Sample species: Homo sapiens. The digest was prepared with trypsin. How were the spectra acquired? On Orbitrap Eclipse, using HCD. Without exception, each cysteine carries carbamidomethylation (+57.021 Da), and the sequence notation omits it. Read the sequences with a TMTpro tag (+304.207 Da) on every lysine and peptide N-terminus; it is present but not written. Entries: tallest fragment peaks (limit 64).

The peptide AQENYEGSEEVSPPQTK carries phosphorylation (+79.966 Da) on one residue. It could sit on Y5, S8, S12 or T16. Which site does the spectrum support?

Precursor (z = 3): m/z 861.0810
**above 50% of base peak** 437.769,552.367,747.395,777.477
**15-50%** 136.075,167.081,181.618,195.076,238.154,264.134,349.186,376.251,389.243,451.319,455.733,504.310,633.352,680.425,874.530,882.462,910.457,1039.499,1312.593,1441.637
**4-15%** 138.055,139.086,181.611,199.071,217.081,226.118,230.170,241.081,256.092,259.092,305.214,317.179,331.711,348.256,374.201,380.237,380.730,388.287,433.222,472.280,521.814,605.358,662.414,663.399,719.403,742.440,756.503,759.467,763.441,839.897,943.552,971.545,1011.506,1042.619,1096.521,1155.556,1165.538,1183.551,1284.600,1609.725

So it is S12: AQENYEGSEEVS[+79.9663]PPQTK. b8 at 1183.551, b9 at 1312.593 and b10 at 1441.637 will fit S12 but will not fit S8. S12 accounts for y5++ at 437.769, y2 at 552.367 and y4 at 777.477, which T16 cannot do. A fit to b5 at 910.457, b6 at 1039.499 and b9 at 1312.593 is obtained with S12 and not with Y5.

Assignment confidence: 0.99
Peak labels:
451.319 y1
552.367 y2
680.425 y3
777.477 y4
389.243 y4++
874.530 y5
437.769 y5++
376.251 b1
504.310 b2
633.352 b3
747.395 b4
910.457 b5
1039.499 b6
1096.521 b7
1183.551 b8
1312.593 b9
1441.637 b10
662.414 y3-H2O
663.399 y3-NH3
331.711 y3-H2O++
759.467 y4-H2O
380.237 y4-H2O++
380.730 y4-NH3++
943.552 y6-H3PO4
472.280 y6-H3PO4++
1042.619 y7-H3PO4
521.814 y7-H3PO4++
1165.538 b8-H2O
1609.725 b12-H3PO4
348.256 a1
605.358 a3
719.403 a4
882.462 a5
1011.506 a6
1155.556 a8
1284.600 a9
199.071 internal-SE-H2O
217.081 internal-SE
226.118 internal-PQ
241.081 internal-EE-H2O
259.092 internal-EE
136.075 Imm-Y
305.214 whole tag